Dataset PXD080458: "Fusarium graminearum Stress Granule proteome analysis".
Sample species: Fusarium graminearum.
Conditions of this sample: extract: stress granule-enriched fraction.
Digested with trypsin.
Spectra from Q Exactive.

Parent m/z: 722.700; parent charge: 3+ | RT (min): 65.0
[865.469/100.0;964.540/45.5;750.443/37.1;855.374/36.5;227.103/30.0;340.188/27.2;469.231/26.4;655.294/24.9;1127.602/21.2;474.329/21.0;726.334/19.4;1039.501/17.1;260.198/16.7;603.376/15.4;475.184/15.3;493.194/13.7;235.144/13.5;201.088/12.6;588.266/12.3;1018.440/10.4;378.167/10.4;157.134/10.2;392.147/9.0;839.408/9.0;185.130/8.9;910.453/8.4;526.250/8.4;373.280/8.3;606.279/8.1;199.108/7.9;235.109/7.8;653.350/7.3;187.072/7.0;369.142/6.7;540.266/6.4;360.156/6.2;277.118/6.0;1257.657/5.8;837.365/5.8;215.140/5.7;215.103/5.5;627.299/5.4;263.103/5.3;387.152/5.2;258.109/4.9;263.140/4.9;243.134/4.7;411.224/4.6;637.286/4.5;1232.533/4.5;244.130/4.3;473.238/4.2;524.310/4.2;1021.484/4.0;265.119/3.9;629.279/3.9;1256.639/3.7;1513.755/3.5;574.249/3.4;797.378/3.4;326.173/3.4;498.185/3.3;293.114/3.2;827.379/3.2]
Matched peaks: 865.469 is y7, 964.540 is y8, 750.443 is y6, 227.103 is internal-PE, 340.188 is internal-PEL, 469.231 is internal-PELE, 655.294 is internal-PELEGE, 1127.602 is y9, 474.329 is y4, 1039.501 is b10, 260.198 is y2, 603.376 is y5, 493.194 is internal-EAEY, 235.144 is internal-YV-CO, 201.088 is internal-EA, 378.167 is internal-YVD, 157.134 is a2, 392.147 is internal-DFE, 839.408 is b8, 185.130 is b2, 910.453 is b9, 526.250 is internal-PELEG, 373.280 is y3, 199.108 is internal-PE-CO, 235.109 is internal-DF-CO, 653.350 is b6, 187.072 is internal-EG, 277.118 is internal-FE, 215.140 is internal-TL, 215.103 is internal-VD, 263.103 is internal-DF, 387.152 is internal-EGEA, 258.109 is internal-GEA, 263.140 is internal-YV, 243.134 is internal-EL, 411.224 is b4, 524.310 is b5, 1021.484 is b10-H2O, 265.119 is internal-EY-CO, 1256.639 is y10, 1513.755 is y13, 293.114 is internal-EY
Peptide: LAPELEGEAEYVDFETLLK
Chance of being right: 0.99
Mods: none
Share of listed intensity explained: 77%
Protein match: Glyoxylate reductase (FUG_LOCUS472478, A0A4E9EGX2)
Location: 453-471
Taxon: Gibberella zeae
Precursor neutral mass: 2165.078 Da